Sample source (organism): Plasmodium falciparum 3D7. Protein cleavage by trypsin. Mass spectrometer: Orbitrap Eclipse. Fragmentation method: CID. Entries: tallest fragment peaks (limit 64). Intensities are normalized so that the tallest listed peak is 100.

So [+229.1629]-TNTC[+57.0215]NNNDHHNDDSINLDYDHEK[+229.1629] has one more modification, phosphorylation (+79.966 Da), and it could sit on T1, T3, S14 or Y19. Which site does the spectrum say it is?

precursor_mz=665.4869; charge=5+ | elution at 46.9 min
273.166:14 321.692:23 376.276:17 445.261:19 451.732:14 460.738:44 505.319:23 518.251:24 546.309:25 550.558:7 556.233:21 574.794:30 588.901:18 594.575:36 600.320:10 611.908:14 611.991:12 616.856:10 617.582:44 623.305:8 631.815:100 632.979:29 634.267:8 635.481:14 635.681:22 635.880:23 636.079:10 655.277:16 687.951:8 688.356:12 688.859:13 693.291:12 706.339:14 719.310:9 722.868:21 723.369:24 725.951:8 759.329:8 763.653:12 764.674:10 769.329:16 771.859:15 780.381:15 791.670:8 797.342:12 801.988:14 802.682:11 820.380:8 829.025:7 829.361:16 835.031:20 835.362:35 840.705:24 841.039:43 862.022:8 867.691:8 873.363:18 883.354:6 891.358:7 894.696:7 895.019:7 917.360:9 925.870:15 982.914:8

With the modification at S14, the peptide reads [+229.1629]-TNTC[+57.0215]NNNDHHNDDS[+79.9663]INLDYDHEK[+229.1629]. Ion(s) y5++ at 460.738, y7++ at 574.794 and y8++ at 631.815: match for S14, no match for Y19. S14 accounts for b3 at 546.309, b12+++ at 556.233 and b13+++ at 594.575, which T3 cannot do. The ion evidence from b3 at 546.309, b12+++ at 556.233 and b13+++ at 594.575 matches a modified S14 and not a modification on T1.

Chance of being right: 0.99
Identified fragments: {"y3++": 321.692, "y1": 376.276, "b2": 445.261, "y5-H2O++": 451.732, "y5++": 460.738, "y2": 505.319, "y6++": 518.251, "b3": 546.309, "b12+++": 556.233, "y7++": 574.794, "b13+++": 594.575, "y8-NH3++": 623.305, "y8++": 631.815, "y9++": 688.356, "y9++ isotope": 688.859, "b4": 706.339, "b10++": 719.310, "y10-H3PO4++": 722.868, "y10-H3PO4++ isotope": 723.369, "b16+++": 725.951, "y10++": 771.859, "y11-H3PO4++": 780.381, "y17+++": 797.342, "b18+++": 801.988, "b5": 820.380, "y19+++": 873.363, "b13++": 891.358, "b14-H3PO4++": 925.870}